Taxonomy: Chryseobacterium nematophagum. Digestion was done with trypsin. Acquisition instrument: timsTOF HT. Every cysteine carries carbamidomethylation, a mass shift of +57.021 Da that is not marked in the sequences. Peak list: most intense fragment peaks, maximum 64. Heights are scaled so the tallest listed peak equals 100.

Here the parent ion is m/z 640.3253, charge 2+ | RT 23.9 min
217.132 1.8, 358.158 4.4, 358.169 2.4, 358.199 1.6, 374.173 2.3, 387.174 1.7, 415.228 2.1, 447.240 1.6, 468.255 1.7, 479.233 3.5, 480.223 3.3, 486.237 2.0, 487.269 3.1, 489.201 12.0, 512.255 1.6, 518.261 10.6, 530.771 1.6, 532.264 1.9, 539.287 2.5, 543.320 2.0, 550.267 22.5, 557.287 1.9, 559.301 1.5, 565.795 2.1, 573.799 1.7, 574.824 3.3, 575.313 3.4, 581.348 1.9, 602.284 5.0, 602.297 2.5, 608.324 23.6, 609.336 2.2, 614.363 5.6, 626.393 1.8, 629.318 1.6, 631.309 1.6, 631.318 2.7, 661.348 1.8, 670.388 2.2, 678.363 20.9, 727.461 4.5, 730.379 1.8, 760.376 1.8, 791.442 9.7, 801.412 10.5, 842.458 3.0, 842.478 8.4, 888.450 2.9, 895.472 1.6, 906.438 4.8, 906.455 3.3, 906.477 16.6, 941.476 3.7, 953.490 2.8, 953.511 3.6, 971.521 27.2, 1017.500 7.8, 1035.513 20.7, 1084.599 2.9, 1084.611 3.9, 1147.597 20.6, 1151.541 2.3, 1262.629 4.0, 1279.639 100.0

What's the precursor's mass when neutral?
Taking the proton mass 1.00728 off the m/z and then multiplying by 2 gives 1278.636 Da.

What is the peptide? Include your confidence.
MLEDLKAGM[+15.9949]QK (99%)

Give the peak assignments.
358.16 LED internal, 374.17 b3, 415.23 y4-CH4SO, 479.23 y4, 489.20 b4, 518.26 y9^2+, 550.27 y5, 565.80 y10-H2O^2+, 602.28 b5, 608.32 prec-CH4SO^2+, 614.36 y6-CH4SO, 631.32 prec-H2O^2+, 678.36 y6, 730.38 b6, 791.44 y7, 801.41 b7, 842.48 y8-CH4SO, 888.45 y8-H2O, 906.48 y8, 941.48 b9-CH4SO, 971.52 y9-CH4SO, 1017.50 y9-H2O, 1035.51 y9, 1084.60 y10-CH4SO, 1279.64 prec

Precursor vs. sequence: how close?
From the calculated m/z, 640.3229, an error of +3.8 ppm follows.

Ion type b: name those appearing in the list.
b3, b4, b5, b6 and b7.

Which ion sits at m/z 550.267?
The signal at m/z 550.267 corresponds to y5, namely the last 5 residues (AGMQK), charge 1+.